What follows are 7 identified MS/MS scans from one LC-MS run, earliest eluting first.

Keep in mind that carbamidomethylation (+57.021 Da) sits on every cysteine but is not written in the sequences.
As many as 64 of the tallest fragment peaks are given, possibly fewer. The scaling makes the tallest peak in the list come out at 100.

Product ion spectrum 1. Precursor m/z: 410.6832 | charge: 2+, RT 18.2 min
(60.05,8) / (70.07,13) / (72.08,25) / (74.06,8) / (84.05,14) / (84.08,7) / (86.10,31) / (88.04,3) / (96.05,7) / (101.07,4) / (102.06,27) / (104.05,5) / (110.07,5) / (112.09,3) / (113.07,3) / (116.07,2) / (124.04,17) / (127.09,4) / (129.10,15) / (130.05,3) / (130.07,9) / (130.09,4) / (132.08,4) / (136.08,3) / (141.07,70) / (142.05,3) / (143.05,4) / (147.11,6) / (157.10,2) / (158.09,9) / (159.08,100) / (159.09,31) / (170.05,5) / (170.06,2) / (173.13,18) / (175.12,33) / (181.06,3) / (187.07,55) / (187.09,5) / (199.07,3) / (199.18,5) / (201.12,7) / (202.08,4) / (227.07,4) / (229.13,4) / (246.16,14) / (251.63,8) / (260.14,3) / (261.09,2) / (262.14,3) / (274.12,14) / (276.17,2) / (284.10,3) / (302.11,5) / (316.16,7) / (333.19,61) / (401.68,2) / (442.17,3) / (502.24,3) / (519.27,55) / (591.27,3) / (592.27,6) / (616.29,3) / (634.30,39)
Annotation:
- y1, 175.12
- y2, 246.16
- y3, 333.19
- y4, 519.27
- y4 2+, 260.14
- y5, 634.30
- b2, 187.07
- y1-NH3, 158.09
- y2-NH3, 229.13
- y3-NH3, 316.16
- y4-NH3, 502.24
- y4-NH3 2+, 251.63
- y5-H2O, 616.29
- a2, 159.08
- precursor-H2O 2+, 401.68
- internal WS, 274.12
- immonium S, 60.05
- immonium E-H2O, 84.05
- immonium D, 88.04
- immonium E, 102.06
- immonium R-NH3, 112.09
- immonium W, 159.09
Best candidate: GEDWSAR
Estimated confidence: confident, 99%
Precursor mass error: +0.9 ppm | Source protein: Protein-lysine N-methyltransferase EFM4 (EFM4, A0A2H3HIR2) | Protein's organism: Gibberella zeae

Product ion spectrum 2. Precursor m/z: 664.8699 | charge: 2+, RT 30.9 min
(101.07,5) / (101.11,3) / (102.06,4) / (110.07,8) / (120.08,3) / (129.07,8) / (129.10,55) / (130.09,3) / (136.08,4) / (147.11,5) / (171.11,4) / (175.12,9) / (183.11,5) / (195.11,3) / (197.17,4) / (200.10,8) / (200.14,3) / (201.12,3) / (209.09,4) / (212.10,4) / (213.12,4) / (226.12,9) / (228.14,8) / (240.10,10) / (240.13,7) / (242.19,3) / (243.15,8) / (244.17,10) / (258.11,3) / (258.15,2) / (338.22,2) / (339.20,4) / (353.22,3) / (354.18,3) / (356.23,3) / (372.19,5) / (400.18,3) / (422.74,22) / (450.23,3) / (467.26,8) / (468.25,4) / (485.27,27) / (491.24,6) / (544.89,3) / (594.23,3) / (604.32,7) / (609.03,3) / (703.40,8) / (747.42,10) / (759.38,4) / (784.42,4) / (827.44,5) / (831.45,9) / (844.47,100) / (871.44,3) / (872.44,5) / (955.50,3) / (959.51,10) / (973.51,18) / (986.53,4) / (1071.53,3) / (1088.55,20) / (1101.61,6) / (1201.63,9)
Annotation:
- y1, 175.12
- y6, 747.42
- y7, 844.47
- y7 2+, 422.74
- y8, 973.51
- y9, 1101.61
- b2, 228.14
- b3, 356.23
- b4, 485.27
- y7-NH3, 827.44
- y8-H2O, 955.50
- b3-H2O, 338.22
- b3-NH3, 339.20
- b4-H2O, 467.26
- b4-NH3, 468.25
- a2, 200.14
- internal PP, 195.11
- internal PN, 212.10
- internal KE-H2O, 240.13
- internal NK, 243.15
- internal KE, 258.15
- internal NKE-H2O, 354.18
- internal NKE, 372.19
- immonium K, 101.11
- immonium E, 102.06
- immonium F, 120.08
Best candidate: INKEPPNITFR
Estimated confidence: confident, 99%
Precursor mass error: +0.3 ppm | Source protein: Ribosome-interacting GTPase 1 (FUG_LOCUS122124, A0A4E9D638) | Protein's organism: Gibberella zeae

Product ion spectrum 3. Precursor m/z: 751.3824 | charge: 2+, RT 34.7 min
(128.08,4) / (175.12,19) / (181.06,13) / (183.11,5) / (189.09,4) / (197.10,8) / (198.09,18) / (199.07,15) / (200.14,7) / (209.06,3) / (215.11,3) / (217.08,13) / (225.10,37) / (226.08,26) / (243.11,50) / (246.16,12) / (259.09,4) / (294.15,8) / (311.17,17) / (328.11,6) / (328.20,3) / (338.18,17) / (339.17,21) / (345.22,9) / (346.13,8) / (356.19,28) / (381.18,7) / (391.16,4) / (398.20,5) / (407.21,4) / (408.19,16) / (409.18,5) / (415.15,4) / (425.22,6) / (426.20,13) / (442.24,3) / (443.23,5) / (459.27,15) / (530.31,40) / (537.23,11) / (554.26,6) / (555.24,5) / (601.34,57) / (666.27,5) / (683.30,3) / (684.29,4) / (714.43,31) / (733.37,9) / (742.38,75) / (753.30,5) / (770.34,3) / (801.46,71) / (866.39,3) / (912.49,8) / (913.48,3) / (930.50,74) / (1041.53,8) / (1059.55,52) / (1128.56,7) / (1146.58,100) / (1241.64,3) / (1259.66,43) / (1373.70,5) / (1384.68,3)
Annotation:
- y1, 175.12
- y2, 246.16
- y3, 345.22
- y4, 459.27
- y5, 530.31
- y6, 601.34
- y7, 714.43
- y8, 801.46
- y9, 930.50
- y10, 1059.55
- y11, 1146.58
- y12, 1259.66
- y13, 1373.70
- b2, 243.11
- b3, 356.19
- b4, 443.23
- y4-NH3, 442.24
- y9-H2O, 912.49
- y9-NH3, 913.48
- y10-H2O, 1041.53
- b2-H2O, 225.10
- b2-NH3, 226.08
- b3-H2O, 338.18
- b3-NH3, 339.17
- b4-H2O, 425.22
- b4-NH3, 426.20
- b5-H2O, 554.26
- b5-NH3, 555.24
- b6-H2O, 683.30
- b6-NH3, 684.29
- b7-H2O, 770.34
- a2, 215.11
- a3, 328.20
- precursor-H2O 2+, 742.38
- internal SE-CO, 189.09
- internal SE-H2O, 199.07
- internal SE, 217.08
- internal EE, 259.09
- internal SEE-H2O, 328.11
- internal SEE, 346.13
Best candidate: QNLSEESLAANVAR
Estimated confidence: confident, 99%
Precursor mass error: -2.0 ppm | Source protein: 60S ribosomal protein L13 (FUG_LOCUS832, A0A2H3FQL3) | Protein's organism: Gibberella zeae

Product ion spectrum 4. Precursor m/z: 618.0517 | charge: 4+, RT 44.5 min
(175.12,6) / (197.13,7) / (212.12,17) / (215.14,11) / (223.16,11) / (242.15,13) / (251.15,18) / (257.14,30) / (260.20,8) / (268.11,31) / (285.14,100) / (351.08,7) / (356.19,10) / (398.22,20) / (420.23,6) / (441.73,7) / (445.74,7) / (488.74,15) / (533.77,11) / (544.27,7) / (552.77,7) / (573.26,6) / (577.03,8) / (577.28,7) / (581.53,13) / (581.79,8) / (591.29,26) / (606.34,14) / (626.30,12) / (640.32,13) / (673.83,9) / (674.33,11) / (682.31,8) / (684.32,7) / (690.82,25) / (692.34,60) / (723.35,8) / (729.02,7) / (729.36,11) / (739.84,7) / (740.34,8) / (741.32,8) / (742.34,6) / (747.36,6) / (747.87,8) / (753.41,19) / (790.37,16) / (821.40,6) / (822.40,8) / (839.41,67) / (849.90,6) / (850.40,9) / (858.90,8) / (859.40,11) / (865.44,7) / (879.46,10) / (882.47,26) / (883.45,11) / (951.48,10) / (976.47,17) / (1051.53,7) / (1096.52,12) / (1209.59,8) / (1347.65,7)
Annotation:
- y2, 260.20
- y5, 591.29
- y6, 692.34
- y7, 839.41
- y8, 976.47
- y8 2+, 488.74
- y11, 1347.65
- y11 2+, 674.33
- y12 2+, 739.84
- y13 2+, 790.37
- y14 2+, 858.90
- y18 3+, 729.02
- b2, 285.14
- b3, 398.22
- b5, 640.32
- b6, 753.41
- b7 2+, 445.74
- b10 2+, 626.30
- b11 2+, 690.82
- b12 2+, 747.36
- b13 3+, 544.27
- y7-H2O, 821.40
- y14-H2O 2+, 849.90
- b9-H2O 2+, 552.77
- b11-NH3 2+, 682.31
- a2, 257.14
- internal HL-CO, 223.16
- internal LQ, 242.15
- internal HL, 251.15
- internal LQN, 356.19
- y18 3+ isotope, 729.36
- b12 2+ isotope, 747.87
- y14-H2O 2+ isotope, 850.40
- y14 2+ isotope, 859.40
Best candidate: FHLQNLHTMEELHFTGNCLK
Estimated confidence: confident, 99%
Precursor mass error: +1.9 ppm | Source protein: Brix domain-containing protein (FUG_LOCUS72809, A0A4U9EJ94) | Protein's organism: Gibberella zeae

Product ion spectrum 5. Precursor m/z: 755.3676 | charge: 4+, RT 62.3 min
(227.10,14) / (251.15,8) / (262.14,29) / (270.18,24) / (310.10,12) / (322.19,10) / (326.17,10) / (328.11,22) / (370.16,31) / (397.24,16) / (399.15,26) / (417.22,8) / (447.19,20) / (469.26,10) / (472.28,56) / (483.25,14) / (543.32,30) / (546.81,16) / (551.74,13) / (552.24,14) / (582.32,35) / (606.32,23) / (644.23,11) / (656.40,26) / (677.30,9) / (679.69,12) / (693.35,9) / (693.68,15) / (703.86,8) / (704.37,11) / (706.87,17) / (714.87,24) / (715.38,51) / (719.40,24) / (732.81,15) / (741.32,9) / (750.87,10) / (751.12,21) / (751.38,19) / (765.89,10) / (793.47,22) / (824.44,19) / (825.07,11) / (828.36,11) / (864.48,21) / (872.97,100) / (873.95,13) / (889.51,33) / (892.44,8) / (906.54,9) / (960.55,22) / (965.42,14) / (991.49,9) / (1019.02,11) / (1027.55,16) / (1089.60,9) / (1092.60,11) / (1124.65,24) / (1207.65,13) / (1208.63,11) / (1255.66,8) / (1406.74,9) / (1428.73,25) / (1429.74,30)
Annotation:
- y2, 262.14
- y4, 472.28
- y5, 543.32
- y6, 656.40
- y7, 793.47
- y7 2+, 397.24
- y8, 906.54
- y10, 1092.60
- y10 2+, 546.81
- y11, 1207.65
- y13, 1406.74
- y13 2+, 703.86
- y8-NH3, 889.51
- b3-NH3, 328.11
- b4-NH3, 399.15
- b6-H2O, 644.23
- b8-H2O, 828.36
- b9-H2O, 965.42
- b10-H2O 2+, 551.74
- b10-NH3 2+, 552.24
- b13-H2O 2+, 741.32
- precursor-H2O 4+, 750.87
- precursor-NH3 4+, 751.12
- internal IAH, 322.19
- internal PLD, 326.17
Best candidate: QSEAMDIAHHMFTLAQDGELHLAPLDK
Estimated confidence: fairly confident, 90%
Precursor mass error: +1.2 ppm

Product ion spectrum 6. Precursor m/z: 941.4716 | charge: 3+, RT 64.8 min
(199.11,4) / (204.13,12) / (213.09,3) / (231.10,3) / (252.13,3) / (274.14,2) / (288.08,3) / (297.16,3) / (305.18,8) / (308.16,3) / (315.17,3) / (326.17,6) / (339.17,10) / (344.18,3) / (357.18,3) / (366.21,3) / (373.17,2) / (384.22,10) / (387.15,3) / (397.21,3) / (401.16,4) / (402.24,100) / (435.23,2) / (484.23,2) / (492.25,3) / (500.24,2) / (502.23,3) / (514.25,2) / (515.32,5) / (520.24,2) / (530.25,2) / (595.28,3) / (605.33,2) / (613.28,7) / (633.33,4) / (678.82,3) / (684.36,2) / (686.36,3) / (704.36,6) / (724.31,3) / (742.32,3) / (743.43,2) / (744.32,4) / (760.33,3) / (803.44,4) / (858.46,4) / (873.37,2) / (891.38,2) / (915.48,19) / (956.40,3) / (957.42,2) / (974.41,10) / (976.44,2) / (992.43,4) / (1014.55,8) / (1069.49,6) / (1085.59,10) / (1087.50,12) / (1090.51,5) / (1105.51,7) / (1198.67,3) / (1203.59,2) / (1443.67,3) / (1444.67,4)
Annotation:
- y2, 204.13
- y3, 305.18
- y4, 402.24
- y5, 515.32
- y7, 743.43
- y8, 858.46
- y9, 915.48
- y10, 1014.55
- y11, 1085.59
- y12, 1198.67
- b2, 231.10
- b3, 344.18
- b5, 530.25
- b7, 760.33
- b8, 891.38
- b9, 992.43
- b10, 1105.51
- y4-H2O, 384.22
- b2-H2O, 213.09
- b3-H2O, 326.17
- b4-H2O, 397.21
- b6-H2O, 613.28
- b7-H2O, 742.32
- b8-H2O, 873.37
- b9-H2O, 974.41
- b10-H2O, 1087.50
- b14-H2O, 1443.67
- internal PT, 199.11
- internal GDD, 288.08
- internal PTAS, 357.18
- internal VGDD, 387.15
- internal ASYL, 435.23
- internal PTASY, 520.24
- internal PTASYL, 633.33
- b14-H2O isotope, 1444.67
Best candidate: ETIADTEMTLPTASYLAVGDDLIPTGK
Estimated confidence: confident, 99%
Precursor mass error: -0.5 ppm | Source protein: Uncharacterized protein (MDCFG202_LOCUS546114, A0A2H3G641) | Protein's organism: Gibberella zeae

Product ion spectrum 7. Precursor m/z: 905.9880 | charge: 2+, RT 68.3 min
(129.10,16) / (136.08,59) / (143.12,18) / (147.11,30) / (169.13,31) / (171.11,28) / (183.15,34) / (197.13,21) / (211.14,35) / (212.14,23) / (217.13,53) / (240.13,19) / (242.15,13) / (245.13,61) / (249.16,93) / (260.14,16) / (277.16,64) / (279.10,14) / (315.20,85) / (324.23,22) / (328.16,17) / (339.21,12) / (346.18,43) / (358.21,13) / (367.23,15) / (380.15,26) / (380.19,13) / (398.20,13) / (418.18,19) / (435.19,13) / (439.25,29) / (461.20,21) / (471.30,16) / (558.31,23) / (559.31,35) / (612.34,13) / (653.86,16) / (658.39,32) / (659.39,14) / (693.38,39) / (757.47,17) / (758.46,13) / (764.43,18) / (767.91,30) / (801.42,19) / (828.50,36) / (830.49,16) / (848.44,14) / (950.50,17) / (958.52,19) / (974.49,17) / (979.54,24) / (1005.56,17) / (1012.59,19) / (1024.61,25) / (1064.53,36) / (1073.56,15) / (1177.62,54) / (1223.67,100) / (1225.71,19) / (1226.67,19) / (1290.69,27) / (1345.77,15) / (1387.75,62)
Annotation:
- y1, 147.11
- y3, 315.20
- y5, 471.30
- y10, 1064.53
- y11, 1177.62
- y12, 1290.69
- y13, 1387.75
- y14 2+, 767.91
- b2, 277.16
- y1-H2O, 129.10
- a2, 249.16
- internal PLL, 324.23
- internal IFP, 358.21
- internal PLLD, 439.25
- immonium Y, 136.08
Best candidate: YIFPLLDTTFEGVPAK
Estimated confidence: confident, 99%
Precursor mass error: +3.4 ppm

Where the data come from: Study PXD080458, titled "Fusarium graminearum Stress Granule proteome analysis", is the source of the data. The analysed material came from Fusarium graminearum. The study characterises heat shock-induced stress granule-like structures in the wheat pathogen Fusarium graminearum, using purification followed by RNA-seq and proteomics. Proteins in the stress granule-enriched fraction were compared with whole-cell lysate under heat shock to find putative stress granule components, such as the mRNA export factor FgYra1. For digestion, trypsin was used. Note that the instrument was Q Exactive.